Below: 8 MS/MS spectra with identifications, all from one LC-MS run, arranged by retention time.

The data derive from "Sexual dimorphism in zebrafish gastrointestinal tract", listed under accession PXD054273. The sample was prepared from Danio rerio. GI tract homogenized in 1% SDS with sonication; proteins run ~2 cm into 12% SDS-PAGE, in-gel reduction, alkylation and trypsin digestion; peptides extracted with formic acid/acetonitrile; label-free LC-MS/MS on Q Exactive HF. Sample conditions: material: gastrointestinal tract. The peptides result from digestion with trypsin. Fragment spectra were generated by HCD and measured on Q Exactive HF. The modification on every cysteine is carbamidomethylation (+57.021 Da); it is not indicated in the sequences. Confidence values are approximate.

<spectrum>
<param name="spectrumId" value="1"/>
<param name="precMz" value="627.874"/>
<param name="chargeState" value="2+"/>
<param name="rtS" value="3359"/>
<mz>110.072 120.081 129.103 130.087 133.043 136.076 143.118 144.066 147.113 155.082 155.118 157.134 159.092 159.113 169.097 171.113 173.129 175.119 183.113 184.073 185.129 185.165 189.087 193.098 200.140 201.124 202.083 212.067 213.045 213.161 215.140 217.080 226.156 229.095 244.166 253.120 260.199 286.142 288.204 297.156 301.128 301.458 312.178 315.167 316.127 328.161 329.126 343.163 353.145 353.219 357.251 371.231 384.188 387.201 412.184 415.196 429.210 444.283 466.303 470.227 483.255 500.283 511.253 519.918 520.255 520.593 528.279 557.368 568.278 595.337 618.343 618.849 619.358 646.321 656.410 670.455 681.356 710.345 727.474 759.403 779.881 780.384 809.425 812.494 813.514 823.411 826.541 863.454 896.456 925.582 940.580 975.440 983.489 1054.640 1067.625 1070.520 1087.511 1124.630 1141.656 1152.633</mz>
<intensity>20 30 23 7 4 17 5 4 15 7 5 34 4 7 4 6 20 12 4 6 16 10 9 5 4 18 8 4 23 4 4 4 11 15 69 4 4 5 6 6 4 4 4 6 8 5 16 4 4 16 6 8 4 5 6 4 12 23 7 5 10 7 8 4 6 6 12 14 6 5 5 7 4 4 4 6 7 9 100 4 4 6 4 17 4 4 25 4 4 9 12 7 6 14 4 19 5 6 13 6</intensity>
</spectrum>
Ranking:
- LSNNVGLISLPK: 0.99
Interpreted peaks: 129.103 is y1-H2O, 130.087 is y1-NH3, 143.118 is internal-GL-CO, 147.113 is y1, 171.113 is internal-GL, 173.129 is a2, 183.113 is b2-H2O, 184.073 is internal-SN-H2O, 201.124 is b2, 202.083 is internal-SN, 226.156 is y2-H2O, 229.095 is internal-NN, 244.166 is y2, 297.156 is b3-H2O, 315.167 is b3, 316.127 is internal-SNN, 328.161 is internal-NNV, 357.251 is y3, 371.231 is internal-GLIS, 412.184 is b4-NH3, 415.196 is internal-SNNV, 429.210 is b4, 444.283 is y4, 500.283 is a5, 511.253 is b5-NH3, 528.279 is b5, 557.368 is y5, 568.278 is b6-NH3, 619.358 is precursor-NH3^2, 670.455 is y6, 681.356 is b7-NH3, 727.474 is y7, 826.541 is y8, 940.580 is y9, 1124.630 is y11-NH3, 1141.656 is y11

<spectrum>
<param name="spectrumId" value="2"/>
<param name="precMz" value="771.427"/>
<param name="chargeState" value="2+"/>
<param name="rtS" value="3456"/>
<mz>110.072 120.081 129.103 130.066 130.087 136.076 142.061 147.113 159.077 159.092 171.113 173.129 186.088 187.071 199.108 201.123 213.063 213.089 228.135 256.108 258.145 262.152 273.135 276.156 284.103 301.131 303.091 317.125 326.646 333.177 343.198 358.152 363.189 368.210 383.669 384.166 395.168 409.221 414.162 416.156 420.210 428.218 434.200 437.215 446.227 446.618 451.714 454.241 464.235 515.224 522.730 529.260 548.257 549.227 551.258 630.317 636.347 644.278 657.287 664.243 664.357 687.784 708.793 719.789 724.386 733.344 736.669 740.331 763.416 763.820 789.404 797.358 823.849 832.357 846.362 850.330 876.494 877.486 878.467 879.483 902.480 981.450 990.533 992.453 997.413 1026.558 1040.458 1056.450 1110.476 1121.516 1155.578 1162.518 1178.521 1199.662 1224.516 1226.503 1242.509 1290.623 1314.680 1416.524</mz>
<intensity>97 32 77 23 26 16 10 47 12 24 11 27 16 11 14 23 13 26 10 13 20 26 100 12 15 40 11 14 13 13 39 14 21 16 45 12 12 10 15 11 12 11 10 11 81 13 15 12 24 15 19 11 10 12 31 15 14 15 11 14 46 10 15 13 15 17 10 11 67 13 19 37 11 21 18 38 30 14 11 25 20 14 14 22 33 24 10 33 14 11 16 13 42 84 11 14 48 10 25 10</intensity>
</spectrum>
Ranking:
- KVDPSLLQIMNQR: 0.90
Interpreted peaks: 343.198 is b3, 548.257 is y4, 789.404 is y6, 902.480 is y7, 1199.662 is y10, 1314.680 is y11

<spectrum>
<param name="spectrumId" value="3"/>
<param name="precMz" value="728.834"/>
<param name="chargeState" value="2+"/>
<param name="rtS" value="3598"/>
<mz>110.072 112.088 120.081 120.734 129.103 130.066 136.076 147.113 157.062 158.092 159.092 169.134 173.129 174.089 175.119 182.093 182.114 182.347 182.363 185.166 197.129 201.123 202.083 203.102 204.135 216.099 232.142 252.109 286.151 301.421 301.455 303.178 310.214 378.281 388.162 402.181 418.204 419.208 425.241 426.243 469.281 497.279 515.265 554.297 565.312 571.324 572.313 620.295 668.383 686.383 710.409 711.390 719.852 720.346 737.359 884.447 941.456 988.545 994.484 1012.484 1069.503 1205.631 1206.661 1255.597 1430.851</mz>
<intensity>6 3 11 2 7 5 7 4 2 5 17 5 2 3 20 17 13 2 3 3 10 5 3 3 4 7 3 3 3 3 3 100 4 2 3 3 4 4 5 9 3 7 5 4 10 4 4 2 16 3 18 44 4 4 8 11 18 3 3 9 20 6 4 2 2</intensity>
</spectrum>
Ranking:
- NSWGAGFGDGGYIR: 0.99
Interpreted peaks: 112.088 is immonium R-NH3, 120.081 is immonium F, 136.076 is immonium Y, 158.092 is y1-NH3, 159.092 is immonium W, 174.089 is a2, 175.119 is y1, 202.083 is b2, 388.162 is b3, 402.181 is internal-SWGA, 565.312 is y5, 737.359 is y7, 941.456 is y9, 994.484 is y10-H2O, 1012.484 is y10, 1069.503 is y11, 1255.597 is y12

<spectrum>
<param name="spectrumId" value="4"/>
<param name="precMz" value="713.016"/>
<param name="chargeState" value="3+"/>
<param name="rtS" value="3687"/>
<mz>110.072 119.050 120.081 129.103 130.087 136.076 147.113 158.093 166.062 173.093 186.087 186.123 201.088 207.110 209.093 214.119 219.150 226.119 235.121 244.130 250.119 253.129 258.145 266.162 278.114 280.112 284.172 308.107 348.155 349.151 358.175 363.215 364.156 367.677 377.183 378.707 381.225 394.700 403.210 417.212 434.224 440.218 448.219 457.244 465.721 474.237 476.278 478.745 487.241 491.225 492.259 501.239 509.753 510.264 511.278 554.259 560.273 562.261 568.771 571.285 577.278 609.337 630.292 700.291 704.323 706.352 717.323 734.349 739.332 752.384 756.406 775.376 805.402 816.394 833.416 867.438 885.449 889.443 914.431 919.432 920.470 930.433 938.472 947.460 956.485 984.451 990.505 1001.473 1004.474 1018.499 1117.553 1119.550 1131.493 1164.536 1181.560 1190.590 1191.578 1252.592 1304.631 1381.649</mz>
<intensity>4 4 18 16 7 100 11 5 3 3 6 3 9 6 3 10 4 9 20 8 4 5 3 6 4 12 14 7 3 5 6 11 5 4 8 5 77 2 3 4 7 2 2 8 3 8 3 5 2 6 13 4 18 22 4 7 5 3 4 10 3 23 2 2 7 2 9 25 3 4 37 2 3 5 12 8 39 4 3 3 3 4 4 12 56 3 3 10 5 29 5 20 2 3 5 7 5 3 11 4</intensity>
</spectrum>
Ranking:
- DKNVNYVNAYAEFVEPHK: 0.98
Interpreted peaks: 110.072 is immonium H, 120.081 is immonium F, 129.103 is y1-H2O, 130.087 is y1-NH3, 136.076 is immonium Y, 147.113 is y1, 158.093 is internal-NA-CO, 173.093 is internal-AE-CO, 186.087 is internal-NA, 186.123 is internal-NV-CO, 201.088 is internal-AE, 214.119 is internal-NV, 226.119 is b2-H2O, 235.121 is internal-PH, 244.130 is b2, 250.119 is internal-NY-CO, 266.162 is y2-H2O, 278.114 is internal-NY, 284.172 is y2, 348.155 is internal-AEF, 349.151 is internal-NAY, 358.175 is b3, 363.215 is y3-H2O, 367.677 is b6^2, 377.183 is internal-VNY, 378.707 is y6^2, 381.225 is y3, 417.212 is b7^2, 434.224 is y7-H2O^2, 440.218 is b4-NH3, 448.219 is internal-YVNA, 457.244 is b4, 465.721 is b8-NH3^2, 474.237 is b8^2, 478.745 is y8^2, 491.225 is internal-NVNY, 492.259 is y4-H2O, 501.239 is b9-NH3^2, 509.753 is b9^2, 510.264 is y4, 554.259 is b5-NH3, 560.273 is y9^2, 571.285 is b5, 609.337 is y5, 706.352 is a6, 717.323 is b6-NH3, 734.349 is b6, 756.406 is y6, 775.376 is y13-NH3^2, 816.394 is b7-NH3, 833.416 is b7, 867.438 is y7-H2O, 885.449 is y7, 930.433 is b8-NH3, 938.472 is y8-H2O, 947.460 is b8, 956.485 is y8, 990.505 is a9, 1001.473 is b9-NH3, 1018.499 is b9, 1119.550 is y9, 1164.536 is b10-NH3, 1181.560 is b10, 1190.590 is y10, 1252.592 is b11, 1304.631 is y11, 1381.649 is b12

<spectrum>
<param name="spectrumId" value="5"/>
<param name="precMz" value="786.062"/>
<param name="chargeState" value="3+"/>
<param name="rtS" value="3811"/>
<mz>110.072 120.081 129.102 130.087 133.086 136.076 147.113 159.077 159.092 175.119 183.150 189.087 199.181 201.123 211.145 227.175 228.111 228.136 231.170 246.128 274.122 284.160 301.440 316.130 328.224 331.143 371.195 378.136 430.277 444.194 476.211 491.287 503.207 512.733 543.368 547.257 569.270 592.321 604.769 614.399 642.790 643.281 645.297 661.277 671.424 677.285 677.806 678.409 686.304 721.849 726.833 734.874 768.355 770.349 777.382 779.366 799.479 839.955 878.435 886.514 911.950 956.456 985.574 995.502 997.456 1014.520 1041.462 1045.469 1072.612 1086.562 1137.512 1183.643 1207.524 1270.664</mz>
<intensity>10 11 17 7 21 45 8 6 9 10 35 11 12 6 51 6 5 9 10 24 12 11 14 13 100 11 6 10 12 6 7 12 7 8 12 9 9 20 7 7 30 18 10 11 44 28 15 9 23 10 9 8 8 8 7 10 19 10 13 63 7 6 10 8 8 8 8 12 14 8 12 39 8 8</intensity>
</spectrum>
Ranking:
- YDLAAHHSELM(+15.99)SVSQGAIAALR: 0.99
Interpreted peaks: 110.072 is immonium H, 136.076 is immonium Y, 175.119 is y1, 371.195 is internal-DLAA, 430.277 is y4, 512.733 is b9^2, 543.368 is y5, 569.270 is b10^2, 614.399 is y6, 642.790 is b11^2, 671.424 is y7, 686.304 is b12^2, 726.833 is b13-H2O^2, 770.349 is b14-H2O^2, 779.366 is b14^2, 799.479 is y8, 886.514 is y9, 911.950 is y17^2, 985.574 is y10, 1072.612 is y11, 1137.512 is b10

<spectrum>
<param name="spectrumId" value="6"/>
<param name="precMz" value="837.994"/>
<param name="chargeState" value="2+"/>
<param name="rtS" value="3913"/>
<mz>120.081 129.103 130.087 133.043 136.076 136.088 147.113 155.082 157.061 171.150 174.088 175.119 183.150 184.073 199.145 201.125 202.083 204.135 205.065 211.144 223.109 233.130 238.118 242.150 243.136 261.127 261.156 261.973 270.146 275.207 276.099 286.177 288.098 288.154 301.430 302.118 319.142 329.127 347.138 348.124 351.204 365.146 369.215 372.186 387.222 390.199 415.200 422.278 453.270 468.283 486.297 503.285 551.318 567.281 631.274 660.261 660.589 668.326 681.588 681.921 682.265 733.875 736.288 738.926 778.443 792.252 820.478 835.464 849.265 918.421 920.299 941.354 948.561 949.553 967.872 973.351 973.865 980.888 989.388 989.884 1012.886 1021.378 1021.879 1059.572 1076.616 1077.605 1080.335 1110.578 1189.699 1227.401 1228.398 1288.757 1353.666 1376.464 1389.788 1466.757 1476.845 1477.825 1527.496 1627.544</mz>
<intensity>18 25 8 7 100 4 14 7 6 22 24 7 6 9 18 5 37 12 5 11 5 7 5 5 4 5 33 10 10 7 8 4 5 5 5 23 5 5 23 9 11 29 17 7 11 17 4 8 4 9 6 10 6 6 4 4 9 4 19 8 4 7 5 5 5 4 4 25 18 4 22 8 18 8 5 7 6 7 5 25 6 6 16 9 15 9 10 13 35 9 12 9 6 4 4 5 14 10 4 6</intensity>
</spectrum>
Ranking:
- VVSTVLQLGNIEFKK: 0.99
Interpreted peaks: 120.081 is immonium F, 129.103 is y1-H2O, 130.087 is y1-NH3, 147.113 is y1, 171.150 is a2, 199.145 is b2, 270.146 is internal-VST-H2O, 275.207 is y2, 286.177 is b3, 288.154 is internal-VST, 369.215 is b4-H2O, 387.222 is b4, 422.278 is y3, 468.283 is b5-H2O, 486.297 is b5, 551.318 is y4, 738.926 is y13^2, 778.443 is y6, 835.464 is y7, 948.561 is y8, 1059.572 is y9-NH3, 1076.616 is y9, 1189.699 is y10, 1288.757 is y11, 1389.788 is y12, 1476.845 is y13

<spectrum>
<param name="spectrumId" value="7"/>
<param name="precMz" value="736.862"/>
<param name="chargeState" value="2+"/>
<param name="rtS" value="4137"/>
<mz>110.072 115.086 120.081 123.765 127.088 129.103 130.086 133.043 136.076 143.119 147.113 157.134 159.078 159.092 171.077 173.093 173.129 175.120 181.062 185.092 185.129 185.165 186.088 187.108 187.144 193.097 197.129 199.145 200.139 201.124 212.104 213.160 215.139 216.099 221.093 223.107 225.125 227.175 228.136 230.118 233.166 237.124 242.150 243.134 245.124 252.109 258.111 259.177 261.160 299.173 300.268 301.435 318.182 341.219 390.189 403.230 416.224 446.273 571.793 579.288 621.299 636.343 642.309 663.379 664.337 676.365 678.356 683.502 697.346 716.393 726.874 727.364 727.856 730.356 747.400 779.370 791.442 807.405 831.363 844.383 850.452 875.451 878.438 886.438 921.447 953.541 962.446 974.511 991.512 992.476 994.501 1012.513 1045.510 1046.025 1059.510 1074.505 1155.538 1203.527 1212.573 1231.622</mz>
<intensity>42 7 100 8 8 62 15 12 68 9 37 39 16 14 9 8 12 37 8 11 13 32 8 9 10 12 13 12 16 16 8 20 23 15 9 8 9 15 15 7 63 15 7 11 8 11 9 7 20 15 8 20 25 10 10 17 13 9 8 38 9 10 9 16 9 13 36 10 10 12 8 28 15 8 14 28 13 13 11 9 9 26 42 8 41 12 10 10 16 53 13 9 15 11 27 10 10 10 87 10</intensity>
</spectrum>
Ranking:
- FLGYANEVGEAFR: 0.99
Interpreted peaks: 120.081 is immonium F, 136.076 is immonium Y, 175.120 is y1, 233.166 is a2, 258.111 is internal-GEA, 261.160 is b2, 318.182 is b3, 579.288 is y5, 678.356 is y6, 727.856 is precursor-H2O^2, 807.405 is y7, 921.447 is y8, 992.476 is y9, 1155.538 is y10, 1212.573 is y11
Probably mixed in: LGEHNIDVLEGNEQFINAAK [z=3] - 147.113 is y1, 403.230 is y4, 663.379 is y6, 779.370 is b7, 791.442 is y7, 878.438 is b8

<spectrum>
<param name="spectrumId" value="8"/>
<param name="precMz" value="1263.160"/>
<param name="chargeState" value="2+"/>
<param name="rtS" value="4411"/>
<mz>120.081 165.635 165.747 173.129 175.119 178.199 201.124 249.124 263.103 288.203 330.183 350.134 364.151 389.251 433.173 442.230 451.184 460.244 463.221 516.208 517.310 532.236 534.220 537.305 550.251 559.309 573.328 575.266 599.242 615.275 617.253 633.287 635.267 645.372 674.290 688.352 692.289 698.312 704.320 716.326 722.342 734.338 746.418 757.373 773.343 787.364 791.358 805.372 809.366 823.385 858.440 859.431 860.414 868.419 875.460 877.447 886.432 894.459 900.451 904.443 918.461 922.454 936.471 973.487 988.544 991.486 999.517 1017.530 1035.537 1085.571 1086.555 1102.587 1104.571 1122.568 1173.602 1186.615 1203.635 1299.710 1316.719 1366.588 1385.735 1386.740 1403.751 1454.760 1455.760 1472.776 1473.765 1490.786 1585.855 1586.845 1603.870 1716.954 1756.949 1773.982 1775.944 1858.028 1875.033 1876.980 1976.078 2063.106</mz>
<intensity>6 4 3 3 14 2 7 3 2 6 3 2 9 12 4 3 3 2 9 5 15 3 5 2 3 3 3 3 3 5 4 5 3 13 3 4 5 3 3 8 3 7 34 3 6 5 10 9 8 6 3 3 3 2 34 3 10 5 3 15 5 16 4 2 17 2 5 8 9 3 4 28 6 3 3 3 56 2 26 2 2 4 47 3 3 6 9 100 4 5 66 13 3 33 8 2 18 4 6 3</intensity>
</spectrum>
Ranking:
- VTFDSTTGLLSSLTNLETQQTIR: 0.99
Interpreted peaks: 120.081 is immonium F, 173.129 is a2, 175.119 is y1, 201.124 is b2, 249.124 is internal-TF, 263.103 is internal-FD, 288.203 is y2, 330.183 is b3-H2O, 350.134 is internal-FDS, 364.151 is internal-TFD, 389.251 is y3, 451.184 is internal-TFDS, 463.221 is b4, 517.310 is y4, 532.236 is b5-H2O, 550.251 is b5, 633.287 is b6-H2O, 645.372 is y5, 734.338 is b7-H2O, 746.418 is y6, 791.358 is b8-H2O, 809.366 is b8, 858.440 is y7-NH3, 875.460 is y7, 894.459 is a9, 904.443 is b9-H2O, 922.454 is b9, 988.544 is y8, 1017.530 is b10-H2O, 1035.537 is b10, 1085.571 is y9-NH3, 1102.587 is y9, 1122.568 is b11, 1186.615 is y10-NH3, 1203.635 is y10, 1316.719 is y11, 1385.735 is y12-H2O, 1386.740 is y12-H2O 13C, 1403.751 is y12, 1472.776 is y13-H2O, 1473.765 is y13-NH3, 1490.786 is y13, 1585.855 is y14-H2O, 1586.845 is y14-NH3, 1603.870 is y14, 1716.954 is y15, 1756.949 is y16-NH3, 1773.982 is y16, 1875.033 is y17, 1976.078 is y18, 2063.106 is y19